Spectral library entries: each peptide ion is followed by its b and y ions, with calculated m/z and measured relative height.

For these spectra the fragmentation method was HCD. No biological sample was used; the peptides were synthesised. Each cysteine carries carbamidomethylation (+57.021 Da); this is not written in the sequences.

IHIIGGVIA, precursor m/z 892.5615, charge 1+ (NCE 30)
203.139	1	y2
251.150	67	b2
364.234	100	b3
477.318	19	b4
529.334	3	y6
534.340	8	b5
591.361	19	b6
690.430	49	b7
779.477	6	y8
803.514	19	b8

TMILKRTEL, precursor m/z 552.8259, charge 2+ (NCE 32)
132.102	4	y1
233.095	62	b2
323.698	2	y5(2+)
346.180	17	b3
380.240	11	y6(2+)
436.782	34	y7(2+)
487.279	6	b8(2+)
502.302	18	y8(2+)
518.293	14	y4
646.388	53	y5
743.460	2	b6
759.472	100	y6
872.556	94	y7
1003.597	4	y8

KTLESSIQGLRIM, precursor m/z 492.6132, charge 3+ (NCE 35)
150.058	9	y1
230.150	2	b2
263.142	4	y2
343.234	2	b3
359.207	2	y6(2+)
419.243	9	y3
472.277	5	b4
532.328	10	y4
559.309	5	b5
589.349	100	y5
607.349	4	b11(2+)
646.341	47	b6
717.408	64	y6
759.425	15	b7
830.492	2	y7

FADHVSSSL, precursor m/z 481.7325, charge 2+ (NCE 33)
110.071	17	imm. H
132.102	100	y1
219.113	7	b2
219.134	50	y2
285.637	5	b5(2+)
329.153	4	b6(2+)
471.199	50	b4
570.267	58	b5
629.325	7	y6
657.299	38	b6
744.331	20	b7
815.389	8	y8
831.363	20	b8

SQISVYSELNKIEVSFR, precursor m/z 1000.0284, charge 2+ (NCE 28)
216.098	100	b2
329.182	40	b3
409.219	40	y3
416.214	20	b4
508.288	40	y4
637.330	60	y5
742.891	40	y12(2+)
750.414	40	y6
792.425	20	y13(2+)
835.941	80	y14(2+)
878.509	20	y7
892.483	80	y15(2+)
992.552	60	y8
1105.636	40	y9
1234.679	40	y10
1321.711	80	y11
1484.774	100	y12
1670.875	20	y14

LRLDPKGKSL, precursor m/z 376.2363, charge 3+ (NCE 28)
132.102	5	y1
219.134	3	y2
249.655	1	b4(2+)
266.676	2	y5(2+)
270.192	4	b2
315.203	74	y6(2+)
347.229	1	y3
383.277	1	b3
404.250	16	y4
498.303	100	b4
507.309	2	y9(2+)
532.345	26	y5

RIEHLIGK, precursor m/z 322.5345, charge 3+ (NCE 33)
147.113	18	y1
204.134	66	y2
268.651	28	b4(2+)
270.192	15	b2
317.218	19	y3
325.193	4	b5(2+)
399.235	97	b3
430.302	5	y4
536.294	100	b4
649.378	11	b5